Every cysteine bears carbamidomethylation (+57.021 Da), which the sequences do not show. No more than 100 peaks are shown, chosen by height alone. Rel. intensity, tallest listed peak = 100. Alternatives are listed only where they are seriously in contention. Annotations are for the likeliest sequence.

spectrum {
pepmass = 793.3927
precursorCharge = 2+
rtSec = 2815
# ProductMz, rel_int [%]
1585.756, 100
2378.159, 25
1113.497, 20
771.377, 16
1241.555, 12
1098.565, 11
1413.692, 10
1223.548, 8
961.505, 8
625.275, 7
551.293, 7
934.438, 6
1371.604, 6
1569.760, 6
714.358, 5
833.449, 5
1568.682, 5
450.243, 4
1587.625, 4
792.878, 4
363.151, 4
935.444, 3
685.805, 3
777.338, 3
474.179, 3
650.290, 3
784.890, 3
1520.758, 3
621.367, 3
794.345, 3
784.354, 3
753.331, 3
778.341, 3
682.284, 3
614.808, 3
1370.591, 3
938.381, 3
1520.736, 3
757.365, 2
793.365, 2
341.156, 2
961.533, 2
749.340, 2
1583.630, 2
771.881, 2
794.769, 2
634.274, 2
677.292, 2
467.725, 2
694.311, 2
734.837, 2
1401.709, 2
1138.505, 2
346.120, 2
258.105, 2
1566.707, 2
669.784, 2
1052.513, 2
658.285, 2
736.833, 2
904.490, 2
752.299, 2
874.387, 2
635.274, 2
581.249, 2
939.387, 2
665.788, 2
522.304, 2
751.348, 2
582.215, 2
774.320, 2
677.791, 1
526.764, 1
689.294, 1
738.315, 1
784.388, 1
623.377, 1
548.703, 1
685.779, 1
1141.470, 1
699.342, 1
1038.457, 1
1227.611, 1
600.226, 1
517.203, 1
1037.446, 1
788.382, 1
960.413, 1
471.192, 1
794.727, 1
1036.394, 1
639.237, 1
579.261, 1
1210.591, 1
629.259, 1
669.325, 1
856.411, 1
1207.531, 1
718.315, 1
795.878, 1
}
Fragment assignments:
ion	m/z
y4	522.304
y5 +V	621.367
y7 +PD	833.449
y8 +A	904.490
y9 +G	961.505
y10 +H	1098.565
y11 +E	1227.611
y12 +W	1413.692
b5	625.275
b6 +G	682.284
b7 +A	753.331
y11-NH3	1210.591
b3-H2O	341.156
precursor-H2O++	784.388
precursor-NH3++	784.890
Putative peptide: ATWEHGAPDVALYR
Assignment confidence: confident
Molecular formula: C72H104N20O21
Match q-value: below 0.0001

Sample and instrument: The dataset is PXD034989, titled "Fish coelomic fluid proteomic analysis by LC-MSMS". The enzyme used for digestion was trypsin. Spectrometer: timsTOF Pro.